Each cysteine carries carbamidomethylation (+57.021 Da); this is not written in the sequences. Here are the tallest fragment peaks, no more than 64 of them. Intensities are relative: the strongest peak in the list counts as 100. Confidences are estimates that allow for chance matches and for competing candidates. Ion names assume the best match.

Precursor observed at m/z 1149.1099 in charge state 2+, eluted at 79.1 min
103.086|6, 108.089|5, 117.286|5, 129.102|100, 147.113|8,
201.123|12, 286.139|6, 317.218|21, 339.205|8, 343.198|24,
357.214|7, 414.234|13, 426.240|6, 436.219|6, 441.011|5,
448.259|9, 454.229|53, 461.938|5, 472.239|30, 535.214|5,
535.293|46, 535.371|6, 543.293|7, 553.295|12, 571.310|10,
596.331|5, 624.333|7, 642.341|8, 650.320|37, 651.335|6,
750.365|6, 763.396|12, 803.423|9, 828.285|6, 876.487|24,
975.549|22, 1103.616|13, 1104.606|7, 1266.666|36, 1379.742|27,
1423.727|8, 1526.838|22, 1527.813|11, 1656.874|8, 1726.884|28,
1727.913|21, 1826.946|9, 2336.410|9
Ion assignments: y1-H2O 129.102, y1 147.113, a2 201.123, int DVA 286.139, y3 317.218, b3-H2O 339.205, int VKD 343.198, b3 357.214, int KDVA 414.234, y4 448.259, b4-H2O 454.229, b4 472.239, y5 535.293, b5-H2O 553.295, b5 571.310, b6-H2O 624.333, b6 642.341, y6 650.320, y7 763.396, y8 876.487, y9 975.549, y10 1103.616, y11 1266.666, y12 1379.742, y13 1526.838
Best match: EVKDVAEFLYQVLIDSMGLK
Match probability: 99%
Other possibilities: none
Elemental formula: C105H169N23O32S; Monoisotopic mass: 2296.2025 Da; Bond coverage: 16 of 19; Protein: Signal recognition particle receptor subunit beta (SRPRB, Q9Y5M8); Location: 151-170; Organism: Homo sapiens

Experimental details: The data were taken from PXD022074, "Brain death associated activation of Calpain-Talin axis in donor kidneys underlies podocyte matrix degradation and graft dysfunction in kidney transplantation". Source species: Homo sapiens. Sample details: run type: fraction series; material: kidney cortex biopsy, pooled; fraction: gel slice 18. The peptides come from proteins digested with trypsin. Note that the instrument was Q Exactive HF.